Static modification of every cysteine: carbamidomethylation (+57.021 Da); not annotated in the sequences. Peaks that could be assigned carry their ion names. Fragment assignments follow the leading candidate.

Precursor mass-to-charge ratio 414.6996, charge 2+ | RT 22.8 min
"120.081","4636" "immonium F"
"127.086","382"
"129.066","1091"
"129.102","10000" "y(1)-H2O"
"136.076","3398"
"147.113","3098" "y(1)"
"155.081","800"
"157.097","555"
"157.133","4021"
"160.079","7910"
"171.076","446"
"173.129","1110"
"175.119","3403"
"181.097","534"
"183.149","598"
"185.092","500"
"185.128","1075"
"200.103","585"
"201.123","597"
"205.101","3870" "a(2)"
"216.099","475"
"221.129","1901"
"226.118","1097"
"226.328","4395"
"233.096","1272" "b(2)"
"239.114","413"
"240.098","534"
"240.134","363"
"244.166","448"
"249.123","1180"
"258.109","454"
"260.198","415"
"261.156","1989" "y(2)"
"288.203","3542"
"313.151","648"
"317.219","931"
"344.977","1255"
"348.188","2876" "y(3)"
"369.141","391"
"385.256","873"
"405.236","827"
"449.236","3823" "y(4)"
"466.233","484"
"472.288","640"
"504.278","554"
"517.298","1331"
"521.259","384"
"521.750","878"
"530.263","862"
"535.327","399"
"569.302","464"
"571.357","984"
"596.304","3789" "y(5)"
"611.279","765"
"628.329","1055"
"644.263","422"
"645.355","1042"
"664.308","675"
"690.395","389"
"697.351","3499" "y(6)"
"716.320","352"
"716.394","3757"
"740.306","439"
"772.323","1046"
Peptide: MTFTSNK - 0.99
Chemical formula: C35H57N9O12S | Cleavages seen: 6 of 6 | Protein match: Cytosolic acyl coenzyme A thioester hydrolase (Acot7, Q64559) | Position in protein: 297-303 | Species: Rattus norvegicus | Precursor neutral mass: 827.385 Da | Stretches of unproven order: none
Further peaks fit a co-eluting peptide: IAQAEGLK [z=2] - b(2) 185.128, y(2) 260.198, y(3) 317.219, y(5) 517.298, y(6) 645.355, y(7) 716.394

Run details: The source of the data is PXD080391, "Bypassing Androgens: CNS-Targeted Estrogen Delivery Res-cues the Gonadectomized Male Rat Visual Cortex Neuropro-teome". The sample under study is from Rattus norvegicus. Sample conditions: strain: Brown Norway; material: visual cortex; treatment: orchiectomy. Protease used: trypsin. Data were collected on Orbitrap Exploris 480.